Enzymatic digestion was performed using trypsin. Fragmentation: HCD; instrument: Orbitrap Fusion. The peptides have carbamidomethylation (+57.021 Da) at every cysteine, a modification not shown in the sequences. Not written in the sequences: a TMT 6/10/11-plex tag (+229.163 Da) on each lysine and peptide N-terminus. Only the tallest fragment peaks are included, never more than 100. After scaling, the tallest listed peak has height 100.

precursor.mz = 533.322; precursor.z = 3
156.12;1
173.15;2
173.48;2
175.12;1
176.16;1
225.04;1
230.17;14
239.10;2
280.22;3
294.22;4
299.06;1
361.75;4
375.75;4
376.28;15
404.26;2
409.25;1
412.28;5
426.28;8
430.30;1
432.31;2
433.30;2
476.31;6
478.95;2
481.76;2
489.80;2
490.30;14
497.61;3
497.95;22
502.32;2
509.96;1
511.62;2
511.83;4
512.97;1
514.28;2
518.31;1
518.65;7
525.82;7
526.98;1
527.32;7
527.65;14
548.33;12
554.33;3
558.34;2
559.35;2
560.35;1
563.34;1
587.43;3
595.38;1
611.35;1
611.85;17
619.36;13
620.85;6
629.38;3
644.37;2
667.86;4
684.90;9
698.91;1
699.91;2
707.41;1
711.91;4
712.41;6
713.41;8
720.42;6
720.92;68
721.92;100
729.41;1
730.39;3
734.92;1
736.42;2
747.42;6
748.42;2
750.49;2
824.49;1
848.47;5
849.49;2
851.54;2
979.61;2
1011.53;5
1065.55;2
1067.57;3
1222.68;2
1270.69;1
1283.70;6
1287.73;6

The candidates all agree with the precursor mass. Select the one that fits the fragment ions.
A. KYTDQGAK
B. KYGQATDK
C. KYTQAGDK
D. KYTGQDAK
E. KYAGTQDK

Answer: C (KYTQAGDK). Count the b and y ions that match: 12 for A, 11 for B, 17 for C, 12 for D and 14 for E.

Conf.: confident, 99%
Marked peaks: whole tag at 230.17 | b1^2 at 294.22 | b2^2 at 375.75 | y1 at 376.28 | b3^2 at 426.28 | b4^2 at 490.30 | b5^2 at 525.82 | p-H2O^3 at 527.32 | p-NH3^3 at 527.65 | y3 at 548.33 | b6^2 at 554.33 | b1 at 587.43 | b7^2 at 611.85 | y4 at 619.36 | y5-H2O at 729.41 | y5-NH3 at 730.39 | y5 at 747.42 | b2 at 750.49 | y6 at 848.47 | b3 at 851.54 | b4 at 979.61 | y7 at 1011.53